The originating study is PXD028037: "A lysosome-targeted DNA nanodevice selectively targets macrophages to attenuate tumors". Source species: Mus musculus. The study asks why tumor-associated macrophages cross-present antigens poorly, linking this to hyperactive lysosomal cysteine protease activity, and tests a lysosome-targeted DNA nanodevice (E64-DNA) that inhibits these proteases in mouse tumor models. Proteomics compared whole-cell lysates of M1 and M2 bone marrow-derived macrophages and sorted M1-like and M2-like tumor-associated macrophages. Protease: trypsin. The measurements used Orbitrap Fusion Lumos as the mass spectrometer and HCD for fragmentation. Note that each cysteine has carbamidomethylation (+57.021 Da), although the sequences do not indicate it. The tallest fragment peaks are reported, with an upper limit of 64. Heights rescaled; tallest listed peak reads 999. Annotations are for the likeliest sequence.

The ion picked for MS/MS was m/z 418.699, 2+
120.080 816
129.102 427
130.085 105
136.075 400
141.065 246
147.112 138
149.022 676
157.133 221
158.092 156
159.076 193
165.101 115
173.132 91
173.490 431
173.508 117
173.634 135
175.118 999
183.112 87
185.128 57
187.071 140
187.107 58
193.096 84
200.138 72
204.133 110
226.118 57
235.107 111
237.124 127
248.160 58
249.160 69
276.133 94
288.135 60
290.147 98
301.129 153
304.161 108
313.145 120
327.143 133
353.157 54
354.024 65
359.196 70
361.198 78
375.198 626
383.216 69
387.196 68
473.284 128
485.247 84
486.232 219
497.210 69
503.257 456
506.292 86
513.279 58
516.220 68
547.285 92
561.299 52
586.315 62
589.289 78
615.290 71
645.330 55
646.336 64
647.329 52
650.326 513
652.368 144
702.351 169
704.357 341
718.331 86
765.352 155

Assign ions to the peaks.
120.080	imm. F
158.092	y1-NH3
159.076	a2
175.118	y1
187.071	b2
304.161	y2
375.198	y3
485.247	y4-H2O
486.232	y4-NH3
503.257	y4
650.326	y5
765.352	y6

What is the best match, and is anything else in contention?
ADFQAER (99%)

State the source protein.
NF-kappa-B essential modulator (Ikbkg, O88522), residues 303 to 309.

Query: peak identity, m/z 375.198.
m/z 375.198, ion y3, the last 3 residues (AER), charge 1+.

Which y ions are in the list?
y1, y2, y3, y4, y5 and y6.